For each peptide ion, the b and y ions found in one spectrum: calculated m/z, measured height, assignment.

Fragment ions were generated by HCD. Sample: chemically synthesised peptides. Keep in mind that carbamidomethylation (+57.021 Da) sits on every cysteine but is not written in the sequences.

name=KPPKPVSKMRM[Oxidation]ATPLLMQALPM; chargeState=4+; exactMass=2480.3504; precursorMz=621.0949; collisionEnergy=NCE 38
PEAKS
[150.058, 636] y1
[226.155, 1322] b2
[247.111, 10000] y2
[323.208, 635] b3
[451.303, 255] b4
[490.276, 304] b13³⁺
[522.627, 355] b14³⁺
[560.321, 824] b15³⁺
[575.350, 290] b10²⁺
[598.016, 786] b16³⁺
[734.910, 460] b13²⁺
[839.978, 2294] b15²⁺
[896.520, 2996] b16²⁺
[962.041, 1064] b17²⁺
[1026.070, 157] b18²⁺
[1061.589, 227] b19²⁺

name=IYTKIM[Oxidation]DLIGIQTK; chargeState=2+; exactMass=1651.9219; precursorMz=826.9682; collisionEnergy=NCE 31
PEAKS
[147.113, 2954] y1
[248.160, 4963] y2
[277.155, 5195] b2
[376.219, 4470] y3
[378.202, 2266] b3
[489.303, 1393] y4
[497.768, 342] b8²⁺
[506.297, 2124] b4
[546.325, 8940] y5
[619.381, 3796] b5
[638.371, 5215] y11²⁺
[659.409, 2588] y6
[688.895, 10000] y12²⁺
[766.417, 696] b6
[770.426, 4072] y13²⁺
[772.493, 2749] y7
[881.444, 1797] b7
[887.520, 2656] y8
[994.528, 1262] b8
[1034.555, 6333] y9
[1107.612, 1737] b9
[1147.639, 5762] y10
[1164.633, 1704] b10
[1275.734, 1533] y11
[1277.717, 1389] b11
[1376.782, 2064] y12
[1405.776, 419] b12

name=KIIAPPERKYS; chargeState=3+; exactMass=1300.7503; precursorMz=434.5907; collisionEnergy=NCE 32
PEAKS
[106.050, 220] y1
[242.186, 201] b2
[262.184, 20] b5²⁺
[269.113, 147] y2
[277.158, 140] y4²⁺
[341.680, 16] y5²⁺
[355.270, 177] b3
[390.206, 941] y6²⁺
[397.208, 62] y3
[426.307, 860] b4
[438.732, 10000] y7²⁺
[453.282, 15] b8²⁺
[474.251, 1476] y8²⁺
[517.329, 54] b9²⁺
[523.360, 57] b5
[530.793, 448] y9²⁺
[553.309, 264] y4
[587.335, 331] y10²⁺
[598.861, 29] b10²⁺
[682.352, 387] y5
[779.405, 3516] y6
[876.457, 2479] y7
[905.557, 52] b8
[947.495, 1196] y8
[1060.579, 130] y9

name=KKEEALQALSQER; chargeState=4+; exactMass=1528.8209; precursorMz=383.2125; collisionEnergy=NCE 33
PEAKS
[129.102, 2798] b2²⁺
[175.119, 3008] y1
[257.197, 304] b2
[258.145, 651] b4²⁺
[260.130, 135] y4²⁺
[293.663, 233] b5²⁺
[304.162, 1530] y2
[350.205, 1188] b6²⁺
[386.240, 163] b3
[414.235, 551] b7²⁺
[432.220, 1968] y3
[449.753, 356] b8²⁺
[515.282, 216] b4
[519.252, 10000] y4
[586.320, 888] b5
[632.336, 635] y5
[699.404, 783] b6
[703.373, 147] y6
[827.462, 374] b7
[898.499, 115] b8

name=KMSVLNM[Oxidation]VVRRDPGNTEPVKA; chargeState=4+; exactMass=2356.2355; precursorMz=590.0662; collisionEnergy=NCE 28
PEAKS
[218.150, 4975] y2
[260.143, 662] b2
[317.218, 757] y3
[414.271, 1341] y4
[482.595, 3634] b12³⁺
[543.314, 322] y5
[571.968, 830] b15³⁺
[605.650, 438] b16³⁺
[648.664, 5846] b17³⁺
[681.015, 6178] b18³⁺
[700.041, 8098] y19³⁺
[714.038, 10000] b19³⁺
[723.389, 1042] b12²⁺
[743.721, 8585] y20³⁺
[820.406, 588] b7
[912.479, 1791] y9
[972.493, 1792] b17²⁺

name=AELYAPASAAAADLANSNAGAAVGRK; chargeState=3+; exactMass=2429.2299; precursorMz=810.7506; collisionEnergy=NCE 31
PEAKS
[147.113, 697] y1
[201.087, 1995] b2
[303.214, 339] y2
[314.171, 2944] b3
[360.235, 3142] y3
[459.304, 1595] y4
[477.234, 1277] b4
[530.341, 1302] y5
[548.271, 2544] b5
[614.841, 336] y13²⁺
[658.399, 1764] y7
[672.355, 660] y14²⁺
[707.873, 942] y15²⁺
[729.437, 720] y8
[743.392, 1704] y16²⁺
[778.911, 1189] y17²⁺
[814.429, 303] y18²⁺
[843.480, 825] y9
[857.945, 1162] y19²⁺
[930.512, 1266] y10
[941.990, 10000] y21²⁺
[1044.554, 3313] y11
[1115.582, 3005] y24²⁺
[1115.592, 3005] y12
[1228.676, 2047] y13
[1343.703, 3120] y14
[1414.740, 3169] y15
[1485.777, 2142] y16
[1556.814, 637] y17

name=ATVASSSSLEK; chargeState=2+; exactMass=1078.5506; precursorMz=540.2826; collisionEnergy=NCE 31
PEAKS
[147.113, 1514] y1
[173.092, 3630] b2
[272.160, 1562] b3
[276.155, 547] y2
[343.198, 1021] b4
[454.240, 543] y9²⁺
[476.271, 503] y4
[504.764, 455] y10²⁺
[563.304, 685] y5
[604.294, 388] b7
[650.336, 1746] y6
[737.368, 8281] y7
[808.405, 10000] y8
[907.473, 4395] y9

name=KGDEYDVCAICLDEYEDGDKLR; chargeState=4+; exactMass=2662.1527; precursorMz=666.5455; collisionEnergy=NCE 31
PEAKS
[175.119, 1170] y1
[288.203, 469] y2
[294.677, 221] y5²⁺
[301.151, 380] b3
[352.190, 244] y6²⁺
[354.645, 344] b6²⁺
[404.180, 535] b7²⁺
[416.298, 1886] y3
[416.712, 283] y7²⁺
[430.193, 743] b4
[484.195, 566] b8²⁺
[498.243, 1138] y8²⁺
[504.893, 443] y12³⁺
[519.714, 346] b9²⁺
[531.325, 204] y4
[542.587, 430] y13³⁺
[562.765, 1199] y9²⁺
[588.346, 3269] y5
[593.257, 1124] b5
[619.610, 161] y15³⁺
[620.278, 3765] y10²⁺
[676.820, 4089] y11²⁺
[703.373, 2900] y6
[708.284, 7051] b6
[756.835, 10000] y12²⁺
[807.352, 5591] b7
[813.377, 3174] y13²⁺
[832.416, 3088] y7
[848.896, 2170] y14²⁺
[928.911, 961] y15²⁺
[967.383, 1865] b8
[978.445, 221] y16²⁺
[995.479, 3130] y8
[1038.414, 4993] b17²⁺
[1038.420, 4993] b9
[1124.522, 1942] y9
[1151.504, 915] b10
[1239.549, 3303] y10
[1352.633, 1028] y11
[1512.663, 701] y12

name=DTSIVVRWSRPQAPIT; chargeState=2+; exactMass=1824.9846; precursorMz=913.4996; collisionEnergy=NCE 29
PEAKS
[217.082, 142] b2
[233.150, 113] y2
[304.114, 326] b3
[330.202, 1071] y3
[401.239, 480] y4
[417.198, 504] b4
[516.266, 501] b5
[600.828, 363] b10²⁺
[615.335, 123] b6
[626.351, 917] y6
[655.870, 182] y11²⁺
[705.404, 168] y12²⁺
[713.383, 393] b12²⁺
[748.902, 881] b13²⁺
[761.946, 183] y13²⁺
[771.436, 475] b7
[782.452, 211] y7
[805.462, 432] y14²⁺
[853.970, 1405] b15²⁺
[855.986, 10000] y15²⁺
[869.484, 516] y8
[1044.547, 146] b9
[1055.563, 920] y9
[1200.648, 463] b10

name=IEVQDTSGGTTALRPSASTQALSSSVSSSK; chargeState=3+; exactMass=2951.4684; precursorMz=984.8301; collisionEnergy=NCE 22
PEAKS
[147.113, 337] y1
[243.134, 9233] b2
[321.177, 288] y3
[342.202, 3357] b3
[408.209, 639] y4
[470.261, 1719] b4
[585.288, 10000] b5
[594.309, 703] y6
[681.341, 731] y7
[686.336, 1780] b6
[715.368, 1715] b14²⁺
[762.381, 1785] y16²⁺
[768.373, 1316] y8
[773.368, 907] b7
[830.389, 624] b8
[840.432, 2793] y17²⁺
[881.457, 1292] y9
[886.445, 681] b18²⁺
[887.411, 634] b9
[896.974, 1536] y18²⁺
[932.492, 1927] y19²⁺
[952.495, 958] y10
[983.016, 1993] y20²⁺
[1000.998, 539] b20²⁺
[1033.540, 908] y21²⁺
[1036.516, 677] b21²⁺
[1062.051, 2258] y22²⁺
[1080.553, 538] y11
[1090.561, 5151] y23²⁺
[1134.077, 5850] y24²⁺
[1160.543, 445] b12
[1184.601, 4592] y25²⁺
[1242.115, 6499] y26²⁺
[1268.633, 688] y13
[1306.144, 4824] y27²⁺
[1355.678, 3574] y28²⁺
[1429.728, 577] b14

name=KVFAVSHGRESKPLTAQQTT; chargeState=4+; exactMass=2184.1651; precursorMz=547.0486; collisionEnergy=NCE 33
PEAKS
[120.066, 10000] y1
[221.113, 3842] y2
[228.171, 2139] b2
[349.172, 139] y3
[375.239, 502] b3
[385.221, 204] b7²⁺
[442.914, 521] b12³⁺
[446.276, 492] b4
[475.265, 244] b13³⁺
[491.783, 143] b9²⁺
[494.277, 147] y9²⁺
[512.960, 980] b14³⁺
[545.345, 609] b5
[546.642, 622] b15³⁺
[556.304, 348] b10²⁺
[570.321, 1457] b16³⁺
[599.820, 683] b11²⁺
[602.314, 625] y11²⁺
[613.008, 3511] b17³⁺
[655.694, 1597] b18³⁺
[663.867, 1411] b12²⁺
[680.365, 406] y12²⁺
[689.376, 318] b19³⁺
[768.936, 612] b14²⁺
[769.436, 522] b7
[819.460, 358] b15²⁺
[854.978, 881] b16²⁺
[870.455, 505] y16²⁺
[919.008, 948] b17²⁺
[1198.633, 149] b11